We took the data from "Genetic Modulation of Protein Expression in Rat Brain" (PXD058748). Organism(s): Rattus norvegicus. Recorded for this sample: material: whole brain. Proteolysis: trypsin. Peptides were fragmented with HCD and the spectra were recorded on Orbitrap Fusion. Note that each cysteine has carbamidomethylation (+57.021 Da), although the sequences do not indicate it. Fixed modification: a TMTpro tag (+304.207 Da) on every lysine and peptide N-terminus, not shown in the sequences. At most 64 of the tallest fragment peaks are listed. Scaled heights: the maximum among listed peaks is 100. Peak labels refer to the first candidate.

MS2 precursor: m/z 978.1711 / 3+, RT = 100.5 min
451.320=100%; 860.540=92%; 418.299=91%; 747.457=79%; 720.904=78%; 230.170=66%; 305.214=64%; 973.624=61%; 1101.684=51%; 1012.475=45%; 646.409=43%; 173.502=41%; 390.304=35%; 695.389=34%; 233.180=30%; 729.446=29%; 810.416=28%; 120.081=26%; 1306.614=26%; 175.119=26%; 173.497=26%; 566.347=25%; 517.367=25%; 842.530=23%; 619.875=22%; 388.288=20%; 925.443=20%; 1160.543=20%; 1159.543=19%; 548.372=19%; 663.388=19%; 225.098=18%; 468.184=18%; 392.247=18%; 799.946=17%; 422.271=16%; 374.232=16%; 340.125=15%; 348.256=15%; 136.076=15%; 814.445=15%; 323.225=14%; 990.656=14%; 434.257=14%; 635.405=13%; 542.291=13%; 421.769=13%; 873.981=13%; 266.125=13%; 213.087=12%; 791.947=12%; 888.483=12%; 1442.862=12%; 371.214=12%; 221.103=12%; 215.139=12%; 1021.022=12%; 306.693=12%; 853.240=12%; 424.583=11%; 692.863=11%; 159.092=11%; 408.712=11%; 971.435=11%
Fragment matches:
* 451.320 = y1
* 566.347 = y2
* 695.389 = y3
* 810.416 = y4
* 925.443 = y5
* 1012.475 = y6
* 1159.543 = y7
* 1306.614 = y8
* 418.299 = b1
* 517.367 = b2
* 646.409 = b3
* 747.457 = b4
* 860.540 = b5
* 973.624 = b6
* 1101.684 = b7
* 619.875 = b8^2
* 663.388 = b9^2
* 720.904 = b10^2
* 971.435 = y13-18^2
* 729.446 = b4-18
* 842.530 = b5-18
* 390.304 = a1
* 215.139 = internal-TL
* 225.098 = internal-HS
* 266.125 = internal-QH
* 340.125 = internal-HSD
* 468.184 = internal-QHSD
* 120.081 = imm. F
* 159.092 = imm. W
* 305.214 = cleaved tag
* 1160.543 = y7 M+1
Candidate: IVETLIQHSDWFFSDDEDK
Confidence: strong, 90%
Mods: only the fixed ones; Molecular formula: C121[13C]14H200N26[15N]4O42; Theoretical neutral mass: 2931.4787 Da; Error: +4.3 ppm; Intensity explained: 67%; Source protein: Rho GTPase activating protein 23 (Arhgap23, F1M2D4); Position in protein: 1112-1130; Measured neutral mass: 2931.491 Da